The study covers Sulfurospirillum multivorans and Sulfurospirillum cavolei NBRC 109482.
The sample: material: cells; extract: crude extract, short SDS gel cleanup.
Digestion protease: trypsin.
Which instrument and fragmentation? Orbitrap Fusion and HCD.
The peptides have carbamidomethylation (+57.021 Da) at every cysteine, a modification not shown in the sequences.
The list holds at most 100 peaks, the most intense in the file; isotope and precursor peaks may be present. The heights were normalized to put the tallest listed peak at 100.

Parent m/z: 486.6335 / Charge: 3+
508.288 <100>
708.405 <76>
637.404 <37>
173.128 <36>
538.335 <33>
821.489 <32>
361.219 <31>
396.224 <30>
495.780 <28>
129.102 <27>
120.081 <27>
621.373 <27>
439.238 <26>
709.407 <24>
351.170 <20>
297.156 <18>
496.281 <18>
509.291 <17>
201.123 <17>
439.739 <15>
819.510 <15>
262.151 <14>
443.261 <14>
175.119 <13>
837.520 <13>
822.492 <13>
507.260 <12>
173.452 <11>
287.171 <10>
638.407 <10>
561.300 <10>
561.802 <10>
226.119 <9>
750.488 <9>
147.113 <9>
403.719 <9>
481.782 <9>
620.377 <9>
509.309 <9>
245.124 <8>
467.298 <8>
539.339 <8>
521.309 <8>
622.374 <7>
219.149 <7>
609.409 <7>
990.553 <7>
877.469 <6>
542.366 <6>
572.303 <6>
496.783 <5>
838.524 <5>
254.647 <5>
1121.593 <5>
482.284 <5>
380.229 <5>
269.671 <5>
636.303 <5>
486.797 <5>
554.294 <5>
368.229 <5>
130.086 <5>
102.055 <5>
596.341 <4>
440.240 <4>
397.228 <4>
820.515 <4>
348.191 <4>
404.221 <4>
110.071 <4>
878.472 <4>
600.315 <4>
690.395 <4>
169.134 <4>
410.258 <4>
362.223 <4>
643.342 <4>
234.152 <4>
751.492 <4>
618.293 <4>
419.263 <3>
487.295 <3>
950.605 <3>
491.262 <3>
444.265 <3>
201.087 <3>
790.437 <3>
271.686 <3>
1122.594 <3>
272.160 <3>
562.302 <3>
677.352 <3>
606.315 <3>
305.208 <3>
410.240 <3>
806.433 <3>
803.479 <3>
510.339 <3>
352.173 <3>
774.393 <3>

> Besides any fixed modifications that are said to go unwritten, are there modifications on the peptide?
No, none to report.

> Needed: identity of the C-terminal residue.
R = arginine.

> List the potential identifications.
KLPQAVISIFVSR
Reliability: 99%
Other candidates: none found

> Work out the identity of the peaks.
m/z 120.081: F immonium
m/z 173.128: int. IS-CO
m/z 175.119: y1
m/z 201.123: int. IS
m/z 226.119: int. PQ
m/z 234.152: b4²⁺
m/z 245.124: y2-NH3
m/z 254.647: y4²⁺
m/z 262.151: y2
m/z 269.671: b5²⁺
m/z 297.156: int. PQA
m/z 348.191: int. SIF
m/z 361.219: y3
m/z 362.223: y3 iso1
m/z 396.224: int. PQAV
m/z 397.228: int. PQAV iso1
m/z 410.240: int. LPQA
m/z 410.258: b8-H2O²⁺
m/z 419.263: b8²⁺
m/z 467.298: b4
m/z 491.262: y4-NH3
m/z 508.288: y4
m/z 509.291: y4 iso1
m/z 509.309: int. PQAVI
m/z 510.339: a5
m/z 521.309: b5-NH3
m/z 538.335: b5
m/z 539.339: b5 iso1
m/z 596.341: int. PQAVIS
m/z 609.409: a6
m/z 620.377: b6-NH3
m/z 621.373: y5
m/z 622.374: y5 iso1
m/z 637.404: b6
m/z 638.407: b6 iso1
m/z 690.395: y6-H2O
m/z 708.405: y6
m/z 709.407: y6 iso1
m/z 750.488: b7
m/z 751.492: b7 iso1
m/z 803.479: y7-H2O
m/z 819.510: b8-H2O
m/z 820.515: b8-H2O iso1
m/z 821.489: y7
m/z 822.492: y7 iso1
m/z 837.520: b8
m/z 838.524: b8 iso1
m/z 950.605: b9

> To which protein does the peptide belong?
Transaldolase (tal, A0AA86AKJ5, Sulfurospirillum multivorans), residues 183 to 195.